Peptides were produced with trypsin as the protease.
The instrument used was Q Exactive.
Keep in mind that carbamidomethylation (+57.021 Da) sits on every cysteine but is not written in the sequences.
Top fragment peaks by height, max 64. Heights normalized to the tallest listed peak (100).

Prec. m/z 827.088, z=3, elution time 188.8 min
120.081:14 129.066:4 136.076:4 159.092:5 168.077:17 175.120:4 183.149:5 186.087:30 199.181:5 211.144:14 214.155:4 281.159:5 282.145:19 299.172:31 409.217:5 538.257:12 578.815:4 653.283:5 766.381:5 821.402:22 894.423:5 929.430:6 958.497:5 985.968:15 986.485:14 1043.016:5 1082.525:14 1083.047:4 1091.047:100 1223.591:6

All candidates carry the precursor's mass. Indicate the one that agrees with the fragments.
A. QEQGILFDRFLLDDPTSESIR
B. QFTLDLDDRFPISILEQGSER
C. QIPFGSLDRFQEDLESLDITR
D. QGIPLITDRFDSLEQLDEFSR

Answer: D, QGIPLITDRFDSLEQLDEFSR. Matches among the b and y ions: 1 for A, 1 for B, 1 for C and 13 for D.

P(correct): 0.99
What each peak is:
- F immonium, 120.081
- b2-H2O, 168.077
- y1, 175.120
- int IP-CO, 183.149
- b2, 186.087
- int IP, 211.144
- b3-H2O, 281.159
- b3-NH3, 282.145
- b3, 299.172
- y3, 409.217
- y4, 538.257
- y5, 653.283
- y6, 766.381
- y13^2, 821.402
- y7, 894.423
- y15^2, 929.430
- y16^2, 985.968
- y18-NH3^2, 1082.525
- y18^2, 1091.047
- y10, 1223.591